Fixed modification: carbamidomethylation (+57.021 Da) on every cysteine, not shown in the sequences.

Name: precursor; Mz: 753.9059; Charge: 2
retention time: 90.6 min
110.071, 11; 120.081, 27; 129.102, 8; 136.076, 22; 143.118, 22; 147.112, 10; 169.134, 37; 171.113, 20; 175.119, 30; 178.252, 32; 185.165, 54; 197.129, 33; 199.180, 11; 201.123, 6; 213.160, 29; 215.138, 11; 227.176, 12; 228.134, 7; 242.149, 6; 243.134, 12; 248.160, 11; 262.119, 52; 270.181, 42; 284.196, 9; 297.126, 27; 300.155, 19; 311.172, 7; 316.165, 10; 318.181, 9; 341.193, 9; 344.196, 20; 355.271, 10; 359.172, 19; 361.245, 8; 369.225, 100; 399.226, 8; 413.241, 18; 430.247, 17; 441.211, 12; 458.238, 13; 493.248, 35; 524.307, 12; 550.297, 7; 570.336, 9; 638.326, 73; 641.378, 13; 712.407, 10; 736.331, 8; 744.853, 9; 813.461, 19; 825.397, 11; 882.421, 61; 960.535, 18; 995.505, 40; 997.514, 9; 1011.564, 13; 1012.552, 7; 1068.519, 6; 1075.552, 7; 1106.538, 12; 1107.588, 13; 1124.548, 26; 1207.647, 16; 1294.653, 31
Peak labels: {"y1 +K": 147.112, "y2 +T": 248.160, "y3 +L": 361.245, "y4 +Y": 524.307, "y7 +ADD": 825.397, "y8 +G": 882.421, "y9 +L": 995.505, "y10 +E": 1124.548, "y12 +GL": 1294.653, "b2 +VL": 213.160, "b3 +G": 270.181, "y1-H2O": 129.102, "y10-H2O": 1106.538, "a2": 185.165, "LGA internal": 242.149, "LGL internal": 284.196, "GLE internal": 300.155, "LGLE internal": 413.241, "Imm-Y": 136.076}
Assignment: VLGLELGADDYLTK [confident, 99%]
PTMs: none; Calculated monoisotopic mass: 1505.7977 Da; Bond coverage: 10 of 13; Order not fixed by the main ion series: V1-L2, A8-D10

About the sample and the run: The biological material was derived from Moorella thermoacetica ATCC 39073. Sample details: strain: ATCC 39073. The protease used was trypsin. Run on Orbitrap Fusion Lumos, fragmented with HCD.